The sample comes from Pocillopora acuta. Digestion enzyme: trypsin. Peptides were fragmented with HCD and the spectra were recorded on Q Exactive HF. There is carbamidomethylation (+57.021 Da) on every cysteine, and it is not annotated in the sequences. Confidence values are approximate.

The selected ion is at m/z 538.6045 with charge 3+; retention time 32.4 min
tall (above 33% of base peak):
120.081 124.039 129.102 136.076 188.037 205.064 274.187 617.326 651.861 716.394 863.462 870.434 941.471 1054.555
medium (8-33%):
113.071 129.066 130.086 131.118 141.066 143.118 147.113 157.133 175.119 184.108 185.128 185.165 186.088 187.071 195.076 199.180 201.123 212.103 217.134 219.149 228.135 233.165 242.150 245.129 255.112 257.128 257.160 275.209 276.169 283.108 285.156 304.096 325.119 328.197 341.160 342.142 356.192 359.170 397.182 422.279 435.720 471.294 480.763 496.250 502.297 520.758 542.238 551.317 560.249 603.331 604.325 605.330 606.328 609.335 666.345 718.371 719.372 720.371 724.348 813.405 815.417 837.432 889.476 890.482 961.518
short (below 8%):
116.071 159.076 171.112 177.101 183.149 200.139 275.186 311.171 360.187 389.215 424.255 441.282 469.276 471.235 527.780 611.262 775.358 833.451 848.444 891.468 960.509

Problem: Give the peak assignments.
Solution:
* 120.081 = immonium F
* 129.102 = y(1)-H2O
* 130.086 = y(1)-NH3
* 141.066 = b(2)-CH4SO
* 147.113 = y(1)
* 186.088 = internal GAG
* 205.064 = b(2)
* 212.103 = b(3)-CH4SO
* 228.135 = internal AGV
* 242.150 = internal LAG
* 275.209 = y(2)
* 285.156 = internal GAGV
* 389.215 = internal LAGF
* 397.182 = b(6)-CH4SO
* 422.279 = y(3)
* 435.720 = y(7)++
* 471.235 = y(8)++
* 496.250 = b(7)-CH4SO
* 527.780 = y(9)++
* 542.238 = b(7)-H2O
* 551.317 = y(4)
* 560.249 = b(7)
* 609.335 = b(8)-CH4SO
* 666.345 = y(5)
* 870.434 = y(7)
* 941.471 = y(8)
* 1054.555 = y(9)

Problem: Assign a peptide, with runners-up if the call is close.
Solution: GM(+15.99)AGAGVLAGFDEFKK
Posterior probability: 0.99

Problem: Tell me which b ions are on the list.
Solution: b2 and b7.

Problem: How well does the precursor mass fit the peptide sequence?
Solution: Since the calculated m/z is 538.6046, the error works out to -0.2 ppm.

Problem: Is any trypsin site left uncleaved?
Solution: The missed-cleavage count is 1, with no cut after K15.

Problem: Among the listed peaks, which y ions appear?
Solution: y1, y2, y3, y4, y5, y7, y8 and y9.